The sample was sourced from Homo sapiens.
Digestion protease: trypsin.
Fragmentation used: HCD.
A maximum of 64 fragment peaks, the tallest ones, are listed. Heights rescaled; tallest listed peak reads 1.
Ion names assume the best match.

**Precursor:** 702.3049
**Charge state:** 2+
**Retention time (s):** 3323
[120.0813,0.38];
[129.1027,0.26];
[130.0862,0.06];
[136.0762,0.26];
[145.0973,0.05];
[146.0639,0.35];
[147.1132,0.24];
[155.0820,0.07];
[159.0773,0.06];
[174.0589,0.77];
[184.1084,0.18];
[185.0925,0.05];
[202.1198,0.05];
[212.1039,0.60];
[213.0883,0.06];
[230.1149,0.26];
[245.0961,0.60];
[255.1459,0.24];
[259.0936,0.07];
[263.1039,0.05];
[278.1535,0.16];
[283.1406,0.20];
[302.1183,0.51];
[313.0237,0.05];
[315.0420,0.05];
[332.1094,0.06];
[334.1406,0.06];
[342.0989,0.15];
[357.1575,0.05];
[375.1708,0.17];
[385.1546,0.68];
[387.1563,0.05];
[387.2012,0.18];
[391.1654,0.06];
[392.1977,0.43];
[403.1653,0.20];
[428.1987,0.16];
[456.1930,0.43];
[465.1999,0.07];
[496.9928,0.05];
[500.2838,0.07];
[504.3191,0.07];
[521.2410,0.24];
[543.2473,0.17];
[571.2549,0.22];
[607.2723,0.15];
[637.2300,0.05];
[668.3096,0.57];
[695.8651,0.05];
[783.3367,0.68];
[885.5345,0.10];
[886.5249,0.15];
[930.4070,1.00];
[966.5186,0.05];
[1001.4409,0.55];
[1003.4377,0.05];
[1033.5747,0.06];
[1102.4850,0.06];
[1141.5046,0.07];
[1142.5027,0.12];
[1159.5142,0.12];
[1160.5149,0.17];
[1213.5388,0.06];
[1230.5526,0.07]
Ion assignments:
- y1, 147.1132
- y2, 278.1535
- y3, 392.1977
- y4, 521.2410
- y5, 668.3096
- y6, 783.3367
- y7, 930.4070
- y8, 1001.4409
- y9, 1102.4850
- y10, 1159.5142
- y11, 1230.5526
- b1, 174.0589
- b2, 245.0961
- b3, 302.1183
- b4, 403.1653
- y1-H2O, 129.1027
- y1-NH3, 130.0862
- y3-NH3, 375.1708
- y10-H2O, 1141.5046
- y10-H2O^2+, 571.2549
- b4-H2O, 385.1546
- b5-H2O, 456.1930
- a1, 146.0639
- GT internal, 159.0773
- AGT-H2O internal, 212.1039
- AGT internal, 230.1149
- FD internal, 263.1039
- AFD internal, 334.1406
- FEN internal, 391.1654
- Imm-F, 120.0813
- y10 M+1, 1160.5149
Rank 1: (+42.01)-MAGTAFDFENMK [high]
Mods: acetylation on the N-terminus | Formula: C61H90N14O20S2 | Monoisotopic mass: 1402.5897 Da | Bonds covered: 11 of 11 | From protein: Rab GDP dissociation inhibitor alpha (GDI1, P31150) | Taxon: Homo sapiens | Measured neutral mass: 1402.595 Da